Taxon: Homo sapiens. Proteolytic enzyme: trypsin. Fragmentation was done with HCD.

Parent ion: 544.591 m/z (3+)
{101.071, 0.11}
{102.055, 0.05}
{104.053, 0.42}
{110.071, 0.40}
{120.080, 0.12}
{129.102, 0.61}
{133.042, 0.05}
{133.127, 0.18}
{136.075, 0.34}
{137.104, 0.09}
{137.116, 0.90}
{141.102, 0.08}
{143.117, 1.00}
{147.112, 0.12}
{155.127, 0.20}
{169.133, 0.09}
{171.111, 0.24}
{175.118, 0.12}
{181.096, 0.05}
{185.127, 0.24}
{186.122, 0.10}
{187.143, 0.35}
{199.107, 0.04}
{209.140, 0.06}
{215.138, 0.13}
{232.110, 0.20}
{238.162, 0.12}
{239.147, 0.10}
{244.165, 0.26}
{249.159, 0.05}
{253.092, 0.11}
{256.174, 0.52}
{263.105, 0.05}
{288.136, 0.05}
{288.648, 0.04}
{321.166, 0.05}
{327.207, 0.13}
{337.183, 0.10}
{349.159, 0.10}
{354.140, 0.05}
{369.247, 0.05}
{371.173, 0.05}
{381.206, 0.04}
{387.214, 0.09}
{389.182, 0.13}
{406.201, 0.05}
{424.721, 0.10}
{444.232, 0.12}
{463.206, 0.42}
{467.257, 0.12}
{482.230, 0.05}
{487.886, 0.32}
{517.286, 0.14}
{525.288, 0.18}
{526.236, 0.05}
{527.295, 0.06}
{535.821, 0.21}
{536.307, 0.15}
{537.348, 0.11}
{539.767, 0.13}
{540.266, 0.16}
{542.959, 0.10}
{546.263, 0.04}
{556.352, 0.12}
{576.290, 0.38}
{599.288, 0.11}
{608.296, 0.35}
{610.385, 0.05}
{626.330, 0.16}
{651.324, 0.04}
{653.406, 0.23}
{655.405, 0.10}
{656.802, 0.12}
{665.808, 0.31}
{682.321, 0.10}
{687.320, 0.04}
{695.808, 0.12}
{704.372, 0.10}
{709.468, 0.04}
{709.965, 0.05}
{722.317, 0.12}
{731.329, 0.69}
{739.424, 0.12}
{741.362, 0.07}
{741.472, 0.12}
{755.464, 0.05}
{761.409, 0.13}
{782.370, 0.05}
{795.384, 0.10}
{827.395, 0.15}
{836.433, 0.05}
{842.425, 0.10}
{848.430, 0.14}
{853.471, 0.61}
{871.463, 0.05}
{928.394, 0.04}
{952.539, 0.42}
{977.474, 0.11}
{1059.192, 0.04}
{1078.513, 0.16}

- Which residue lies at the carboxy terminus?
  Arginine, written R.

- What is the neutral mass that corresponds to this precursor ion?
  Mass (neutral) 1630.751 Da, computed as (m/z − 1.00728) × 3.

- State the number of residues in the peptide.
  It has 14 residues.

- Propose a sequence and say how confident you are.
  1) GLMDHTESGKIC[Carbamidomethyl]QR (99%)

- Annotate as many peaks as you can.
  101.07 = Q immonium, 102.06 = E immonium, 104.05 = M immonium, 110.07 = H immonium, 133.04 = C(cam) immonium, 143.12 = a2, 171.11 = b2, 175.12 = y1, 232.11 = y3²⁺, 288.65 = y4²⁺, 354.14 = int. DHT, 381.21 = y6²⁺, 424.72 = y7²⁺, 463.21 = y3, 487.89 = y12³⁺, 539.77 = y9²⁺, 540.27 = y9²⁺+i, 576.29 = y4, 599.29 = y10-H2O²⁺, 608.30 = y10²⁺, 656.80 = y11-H2O²⁺, 665.81 = y11²⁺, 722.32 = y12-H2O²⁺, 731.33 = y12²⁺, 761.41 = y6, 848.43 = y7, 977.47 = y8